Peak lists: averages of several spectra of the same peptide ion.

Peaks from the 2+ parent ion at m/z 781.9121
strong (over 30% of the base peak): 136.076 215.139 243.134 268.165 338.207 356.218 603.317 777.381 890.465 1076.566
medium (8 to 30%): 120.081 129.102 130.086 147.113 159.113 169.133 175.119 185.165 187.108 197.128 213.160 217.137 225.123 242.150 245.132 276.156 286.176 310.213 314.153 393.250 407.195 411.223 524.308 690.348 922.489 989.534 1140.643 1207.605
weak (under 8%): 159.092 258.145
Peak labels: 147.113 y1 +K; 276.156 y2 +E; 407.195 y3 +M; 603.317 y5 +PV; 690.348 y6 +S; 777.381 y7 +S; 890.465 y8 +I; 989.534 y9 +V; 1076.566 y10 +S; 1207.605 y11 +M; 243.134 b2 +EL; 356.218 b3 +L; 129.102 y1-H2O; 130.086 y1-NH3; 258.145 y2-H2O; 225.123 b2-H2O; 338.207 b3-H2O; 215.139 a2; 159.113 int(SV-CO); 169.133 int(PV-CO); 185.165 int(VI-CO); 187.108 int(SV); 197.128 int(PV); 213.160 int(VI); 217.137 int(LM-CO); 245.132 int(LM)
Candidate: ELLMSVISSPVMEK
Confidence in the match: near certain
PTMs: none | Chemical formula: C68H119N15O22S2 | Theoretical neutral mass: 1561.8096 Da | Bonds covered: 11 of 13 | Protein match: Nitrogen assimilation regulatory protein nac (nac, Q47005) | Protein's organism: Escherichia coli | Residues the ladder does not order: E1-L2, P10-V11

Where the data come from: The biological material was derived from Escherichia coli. Precursors were fragmented using HCD.